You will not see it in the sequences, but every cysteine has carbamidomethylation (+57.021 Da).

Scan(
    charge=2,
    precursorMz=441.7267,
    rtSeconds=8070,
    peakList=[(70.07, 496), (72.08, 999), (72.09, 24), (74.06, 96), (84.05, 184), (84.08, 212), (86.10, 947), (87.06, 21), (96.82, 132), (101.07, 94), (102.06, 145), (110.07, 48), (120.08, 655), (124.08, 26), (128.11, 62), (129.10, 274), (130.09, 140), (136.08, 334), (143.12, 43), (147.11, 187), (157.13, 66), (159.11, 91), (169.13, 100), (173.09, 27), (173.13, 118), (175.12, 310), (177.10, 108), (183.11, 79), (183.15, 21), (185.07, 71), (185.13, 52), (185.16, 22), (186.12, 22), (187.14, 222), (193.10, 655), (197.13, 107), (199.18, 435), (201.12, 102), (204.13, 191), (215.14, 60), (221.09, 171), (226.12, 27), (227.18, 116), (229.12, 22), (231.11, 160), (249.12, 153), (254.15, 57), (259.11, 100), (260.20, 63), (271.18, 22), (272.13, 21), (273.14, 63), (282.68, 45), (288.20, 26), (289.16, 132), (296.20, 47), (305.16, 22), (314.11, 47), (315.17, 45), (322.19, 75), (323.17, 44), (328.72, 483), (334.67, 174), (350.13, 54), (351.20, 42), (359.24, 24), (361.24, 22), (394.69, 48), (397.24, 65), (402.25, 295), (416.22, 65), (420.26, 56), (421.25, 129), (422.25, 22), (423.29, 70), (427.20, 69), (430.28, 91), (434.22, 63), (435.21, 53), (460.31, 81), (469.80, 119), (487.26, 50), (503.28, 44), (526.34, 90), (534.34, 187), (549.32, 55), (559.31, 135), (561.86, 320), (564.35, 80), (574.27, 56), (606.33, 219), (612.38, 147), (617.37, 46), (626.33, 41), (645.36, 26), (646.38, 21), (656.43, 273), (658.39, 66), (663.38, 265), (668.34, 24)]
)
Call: EFGFLNR
How sure: 0.95
Chemical formula: C41H59N11O11
Calculated mass: 881.4396 Da
Share of listed intensity explained: 24%
Cleavages seen: 5 of 6
Measured neutral mass: 881.439 Da
Order not shown by the fragments: E1-F2
Fragment assignments: 84.05: Imm-E-H2O, 86.10: Imm-L/I, 87.06: Imm-N, 102.06: a1, 120.08: Imm-F, 175.12: y1, 249.12: a2, 259.11: b2-H2O, 272.13: y2-NH3, 289.16: y2, 402.25: y3, 549.32: y4, 606.33: y5

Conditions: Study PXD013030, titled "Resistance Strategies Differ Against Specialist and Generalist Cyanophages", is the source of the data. Recorded for this sample: organism: Synechococcus; treatment: uninfected. The peptides result from digestion with trypsin. Instrument = Q Exactive; fragmentation = HCD.